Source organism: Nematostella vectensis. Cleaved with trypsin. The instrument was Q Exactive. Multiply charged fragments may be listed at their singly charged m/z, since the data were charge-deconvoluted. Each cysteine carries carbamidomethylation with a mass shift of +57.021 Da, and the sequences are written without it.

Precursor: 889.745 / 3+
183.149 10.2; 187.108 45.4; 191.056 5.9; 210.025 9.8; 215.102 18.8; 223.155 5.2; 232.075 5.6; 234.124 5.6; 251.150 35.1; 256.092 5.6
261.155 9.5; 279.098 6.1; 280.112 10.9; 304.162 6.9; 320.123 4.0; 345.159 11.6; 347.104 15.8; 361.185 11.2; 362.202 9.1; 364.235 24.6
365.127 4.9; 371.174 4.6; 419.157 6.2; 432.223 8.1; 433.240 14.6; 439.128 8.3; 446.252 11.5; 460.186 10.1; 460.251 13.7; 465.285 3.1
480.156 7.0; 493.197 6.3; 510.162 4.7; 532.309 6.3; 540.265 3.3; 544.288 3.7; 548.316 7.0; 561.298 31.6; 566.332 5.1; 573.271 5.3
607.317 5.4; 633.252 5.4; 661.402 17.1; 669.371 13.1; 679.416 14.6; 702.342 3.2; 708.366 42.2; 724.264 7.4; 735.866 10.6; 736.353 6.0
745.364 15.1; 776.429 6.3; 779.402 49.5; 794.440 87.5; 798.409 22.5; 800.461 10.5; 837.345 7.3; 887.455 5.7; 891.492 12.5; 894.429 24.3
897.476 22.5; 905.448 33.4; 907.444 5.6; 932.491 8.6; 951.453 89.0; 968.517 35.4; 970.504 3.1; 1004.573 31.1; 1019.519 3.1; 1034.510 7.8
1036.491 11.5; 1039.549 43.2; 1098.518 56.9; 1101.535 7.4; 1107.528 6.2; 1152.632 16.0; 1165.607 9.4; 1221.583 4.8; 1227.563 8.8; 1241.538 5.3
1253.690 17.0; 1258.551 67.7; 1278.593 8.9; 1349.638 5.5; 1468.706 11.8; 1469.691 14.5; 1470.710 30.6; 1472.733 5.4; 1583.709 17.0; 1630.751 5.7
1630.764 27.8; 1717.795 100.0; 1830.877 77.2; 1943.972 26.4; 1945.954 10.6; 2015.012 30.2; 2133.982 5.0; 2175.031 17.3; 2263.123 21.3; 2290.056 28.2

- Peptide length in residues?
  Residue count: 24.

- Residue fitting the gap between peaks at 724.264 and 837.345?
  The interval measures 113.081 and matches leucine or isoleucine (L/I), residue mass 113.084.

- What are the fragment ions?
  y2: 261.16
y3: 362.20
y4: 433.24
y5: 532.31
y6: 669.37
y7: 798.41
y8: 897.48
y9: 968.52
y10: 1039.55
y11: 1152.63
y12: 1253.69
y14++: 735.87
y15: 1630.76
y16: 1717.80
y17: 1830.88
y18: 1943.97
y19: 2015.01
y20: 2175.03
y21: 2290.06
b2: 215.10
b4: 493.20
b6: 724.26
b7: 837.35
a2: 187.11
internal CAL: 345.16
internal DCA: 347.10
internal YDC: 439.13
internal DCAL: 460.19
internal YDCA: 510.16

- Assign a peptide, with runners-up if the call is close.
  {"DVYDCALLSCGCTLAAVEHVATNK": "99%"}